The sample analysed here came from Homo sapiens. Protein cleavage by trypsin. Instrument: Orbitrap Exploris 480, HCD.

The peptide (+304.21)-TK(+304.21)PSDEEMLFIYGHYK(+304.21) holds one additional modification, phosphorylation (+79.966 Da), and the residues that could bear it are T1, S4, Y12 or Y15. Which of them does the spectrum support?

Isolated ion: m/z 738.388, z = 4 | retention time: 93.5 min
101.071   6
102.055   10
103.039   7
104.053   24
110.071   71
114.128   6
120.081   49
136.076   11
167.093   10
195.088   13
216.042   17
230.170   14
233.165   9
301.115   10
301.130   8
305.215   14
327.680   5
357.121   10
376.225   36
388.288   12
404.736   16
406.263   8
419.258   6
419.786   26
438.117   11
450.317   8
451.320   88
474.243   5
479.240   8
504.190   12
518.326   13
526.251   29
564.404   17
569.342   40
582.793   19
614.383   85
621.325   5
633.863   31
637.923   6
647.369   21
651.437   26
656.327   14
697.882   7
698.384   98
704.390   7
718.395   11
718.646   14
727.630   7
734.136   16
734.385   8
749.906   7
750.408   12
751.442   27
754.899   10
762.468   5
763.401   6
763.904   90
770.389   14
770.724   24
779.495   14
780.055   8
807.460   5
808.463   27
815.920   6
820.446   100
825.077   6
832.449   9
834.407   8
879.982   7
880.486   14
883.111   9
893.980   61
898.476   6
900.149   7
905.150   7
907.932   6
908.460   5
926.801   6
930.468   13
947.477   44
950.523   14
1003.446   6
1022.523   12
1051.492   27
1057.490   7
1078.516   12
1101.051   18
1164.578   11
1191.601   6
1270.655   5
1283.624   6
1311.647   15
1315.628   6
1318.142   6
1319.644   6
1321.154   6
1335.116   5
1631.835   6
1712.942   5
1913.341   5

y3²⁺ at 376.225, y2 at 614.383 and y3 at 751.442 can be explained by Y12 but not by Y15. Y12 accounts for b7²⁺ at 698.384, b8²⁺ at 763.904 and b9²⁺ at 820.446, which S4 cannot do. b7²⁺ at 698.384, b8²⁺ at 763.904 and b9²⁺ at 820.446 can be matched with the modification on Y12, but not with it on T1. It is on Y12, making the peptide (+304.21)-TK(+304.21)PSDEEMLFIY(+79.97)GHYK(+304.21).

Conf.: 0.99
Interpreted peaks:
102.055	immonium E
104.053	immonium M
110.071	immonium H
120.081	immonium F
136.076	immonium Y
167.093	int(GH-CO)
195.088	int(GH)
216.042	immonium Y(ph)
301.130	int(HY)
305.215	cleaved tag
357.121	int(IY(+79.97))
376.225	y3²⁺
404.736	y4²⁺
406.263	b1
419.786	b2²⁺
438.117	int(Y(+79.97)GH)
451.320	y1
504.190	int(FIY(+79.97))
526.251	y5²⁺
569.342	b5²⁺
582.793	y6²⁺
614.383	y2
633.863	b6²⁺
656.327	y7²⁺
698.384	b7²⁺
734.136	parent-NH3⁴⁺
734.385	parent-NH3⁴⁺+i
751.442	y3
754.899	b8-H2O²⁺
763.904	b8²⁺
808.463	y4
820.446	b9²⁺
893.980	b10²⁺
950.523	b11²⁺
1051.492	y5
1164.578	y6
1311.647	y7